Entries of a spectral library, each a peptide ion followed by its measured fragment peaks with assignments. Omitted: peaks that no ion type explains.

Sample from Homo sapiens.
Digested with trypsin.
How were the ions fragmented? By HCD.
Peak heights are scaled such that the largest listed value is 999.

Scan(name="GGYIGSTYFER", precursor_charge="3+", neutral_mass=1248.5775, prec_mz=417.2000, peak_list={115.050: (52, "b2"), 120.081: (181, "immonium F"), 136.076: (999, "immonium Y"), 158.092: (23, "y1-NH3"), 171.113: (30, "internal IG"), 175.119: (215, "y1"), 193.097: (72, "internal GY-CO"), 221.092: (22, "internal GY"), 226.118: (42, "y3++"), 249.123: (35, "internal FE-CO"), 249.159: (132, "internal YI-CO"), 277.118: (34, "internal FE"), 277.154: (30, "internal YI"), 278.113: (112, "b3"), 286.150: (25, "y2-H2O"), 287.134: (35, "y2-NH3"), 304.161: (186, "y2"), 307.650: (23, "y4++"), 363.203: (31, "a4"), 391.200: (21, "b4"), 434.203: (36, "y3-NH3"), 451.229: (734, "y3"), 614.293: (302, "y4"), 715.340: (55, "y5"), 802.374: (25, "y6"), 841.385: (22, "y7-H2O"), 859.393: (90, "y7")})
Estimated probability: 99%

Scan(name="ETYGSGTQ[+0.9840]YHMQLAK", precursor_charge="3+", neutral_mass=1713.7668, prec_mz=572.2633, peak_list={129.102: (111, "y1-H2O"), 130.086: (77, "y1-NH3"), 136.076: (999, "immonium Y"), 147.113: (150, "y1"), 203.103: (93, "a2"), 213.087: (112, "b2-H2O"), 218.150: (128, "y2"), 221.092: (67, "internal YG"), 231.098: (68, "b2"), 331.233: (76, "y3"), 376.150: (67, "b3-H2O"), 433.171: (42, "b4-H2O"), 445.732: (51, "y7++"), 459.292: (62, "y4"), 510.252: (46, "y8++"), 560.776: (57, "y9++"), 580.281: (57, "y10-H2O++"), 589.288: (196, "y10++"), 590.339: (136, "y5"), 623.799: (52, "y11-H2O++"), 632.803: (199, "y11++"), 652.308: (156, "y12-H2O++"), 661.315: (421, "y12++"), 727.393: (198, "y6"), 733.844: (45, "y13-H2O++"), 742.846: (97, "y13++"), 890.455: (150, "y7"), 1019.496: (75, "y8")})
Estimated probability: 99%

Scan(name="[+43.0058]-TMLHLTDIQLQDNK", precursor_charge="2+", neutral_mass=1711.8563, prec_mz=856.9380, peak_list={129.102: (528, "y1-H2O"), 147.113: (224, "y1"), 223.155: (307, "internal LH-CO"), 242.150: (232, "internal IQ"), 244.129: (162, "y2-NH3"), 251.150: (531, "internal LH"), 258.090: (999, "b2-H2O"), 261.155: (690, "y2"), 276.101: (305, "b2"), 357.177: (135, "internal DIQ"), 376.182: (431, "y3"), 389.185: (269, "b3"), 458.224: (145, "internal TDIQ"), 467.224: (233, "internal HLTD"), 486.230: (161, "y4-H2O"), 487.214: (262, "y4-NH3"), 498.249: (277, "a4"), 504.240: (337, "y4"), 526.244: (885, "b4"), 617.325: (362, "y5"), 639.327: (328, "b5"), 662.845: (239, "y11++"), 728.358: (139, "y6-NH3"), 740.375: (148, "b6"), 745.384: (173, "y6"), 968.486: (265, "b8"), 973.495: (177, "y8"), 1074.541: (583, "y9"), 1096.544: (214, "b9"), 1187.626: (428, "y10"), 1324.686: (275, "y11")})
Estimated probability: 99%